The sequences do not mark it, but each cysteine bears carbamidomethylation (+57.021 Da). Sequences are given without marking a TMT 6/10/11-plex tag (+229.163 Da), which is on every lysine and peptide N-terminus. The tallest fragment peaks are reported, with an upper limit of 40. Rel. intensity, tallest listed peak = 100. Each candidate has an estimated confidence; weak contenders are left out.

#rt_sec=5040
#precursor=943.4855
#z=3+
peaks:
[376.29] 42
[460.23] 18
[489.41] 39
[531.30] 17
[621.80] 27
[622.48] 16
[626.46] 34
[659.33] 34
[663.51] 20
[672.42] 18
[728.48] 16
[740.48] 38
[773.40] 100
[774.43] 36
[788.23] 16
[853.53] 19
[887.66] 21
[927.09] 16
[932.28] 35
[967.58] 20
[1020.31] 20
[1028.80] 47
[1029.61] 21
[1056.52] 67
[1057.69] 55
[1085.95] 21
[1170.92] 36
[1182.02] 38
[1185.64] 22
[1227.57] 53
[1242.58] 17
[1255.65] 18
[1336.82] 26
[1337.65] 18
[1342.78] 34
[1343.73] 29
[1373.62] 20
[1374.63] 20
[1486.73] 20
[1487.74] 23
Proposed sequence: MVAQNPGEWMLSCQNLNHLK
Match confidence: almost certain, 99%
Calculated monoisotopic mass: 2827.4337 Da | Explained intensity: 74% | Bonds covered: 15 of 19 | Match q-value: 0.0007 | Specificity: one end was not made by the enzyme | Order not fixed by the main ion series: M1-V2, P6-E8, C13-Q14
Assignments: 376.29 [y1]; 489.41 [y2]; 626.46 [y3]; 740.48 [y4]; 853.53 [y5]; 967.58 [y6]; 1255.65 [y8]; 1342.78 [y9]; 728.48 [y10++]; 1028.80 [y15++]; 1085.95 [y16++]; 460.23 [b2]; 531.30 [b3]; 659.33 [b4]; 773.40 [b5]; 1056.52 [b8]; 1242.58 [b9]; 621.80 [b9++]; 1373.62 [b10]; 1486.73 [b11]; 1170.92 [b18++]; 1227.57 [b19++]; 774.43 [b5 M+1]; 1057.69 [b8 M+1]; 1343.73 [y9 M+1]; 1374.63 [b10 M+1]

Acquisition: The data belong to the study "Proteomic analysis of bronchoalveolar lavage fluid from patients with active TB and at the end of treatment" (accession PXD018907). The sample was prepared from Homo sapiens. Proteins were cut into peptides with trypsin. Peptides were fragmented with CID and the spectra were recorded on Orbitrap Fusion Lumos. The fragment scans are low resolution (about ±0.5 m/z).